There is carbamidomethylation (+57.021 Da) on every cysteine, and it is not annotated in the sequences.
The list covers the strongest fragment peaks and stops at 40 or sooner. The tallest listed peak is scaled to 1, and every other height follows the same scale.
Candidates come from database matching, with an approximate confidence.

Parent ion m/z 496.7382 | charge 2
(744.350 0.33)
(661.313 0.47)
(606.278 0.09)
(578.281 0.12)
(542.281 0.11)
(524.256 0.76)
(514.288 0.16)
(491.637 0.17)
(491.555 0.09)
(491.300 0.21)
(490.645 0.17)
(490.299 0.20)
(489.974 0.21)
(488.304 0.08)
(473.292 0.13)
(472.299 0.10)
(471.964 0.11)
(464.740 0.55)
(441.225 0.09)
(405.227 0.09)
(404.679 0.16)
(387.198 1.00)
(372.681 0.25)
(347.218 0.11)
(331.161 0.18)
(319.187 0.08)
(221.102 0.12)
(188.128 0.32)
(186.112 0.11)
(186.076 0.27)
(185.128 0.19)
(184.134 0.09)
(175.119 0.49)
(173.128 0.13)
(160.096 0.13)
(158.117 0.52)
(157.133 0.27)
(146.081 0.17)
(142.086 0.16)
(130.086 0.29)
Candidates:
- ALM(+15.99)HHPDR: 99%
Modifications: oxidation on M3 | Calculated mass: 991.4658 Da | Error: -4.0 ppm | Share of listed intensity explained: 54% | Species: Homo sapiens
Assigned peaks:
(744.350 0.33) (y6-CH4SO)
(661.313 0.47) (y5)
(606.278 0.09) (b5)
(578.281 0.12) (a5)
(542.281 0.11) (b5-CH4SO)
(524.256 0.76) (y4)
(514.288 0.16) (unassigned)
(491.637 0.17) (unassigned)
(491.555 0.09) (unassigned)
(491.300 0.21) (unassigned)
(490.645 0.17) (unassigned)
(490.299 0.20) (unassigned)
(489.974 0.21) (unassigned)
(488.304 0.08) (unassigned)
(473.292 0.13) (unassigned)
(472.299 0.10) (unassigned)
(471.964 0.11) (unassigned)
(464.740 0.55) (prec-CH4SO++)
(441.225 0.09) (unassigned)
(405.227 0.09) (b4-CH4SO)
(404.679 0.16) (y6++)
(387.198 1.00) (y3)
(372.681 0.25) (y6-CH4SO++)
(347.218 0.11) (unassigned)
(331.161 0.18) (y5++)
(319.187 0.08) (unassigned)
(221.102 0.12) (unassigned)
(188.128 0.32) (unassigned)
(186.112 0.11) (unassigned)
(186.076 0.27) (unassigned)
(185.128 0.19) (b2)
(184.134 0.09) (unassigned)
(175.119 0.49) (y1)
(173.128 0.13) (unassigned)
(160.096 0.13) (unassigned)
(158.117 0.52) (unassigned)
(157.133 0.27) (a2)
(146.081 0.17) (unassigned)
(142.086 0.16) (unassigned)
(130.086 0.29) (unassigned)

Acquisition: The sample was sourced from Homo sapiens. Sample details: run type: fraction series; strain: HEK293; material: cells; dose: 250 µg peptide; fraction: 06. Proteins were digested with trypsin. Peptide fragmentation: HCD.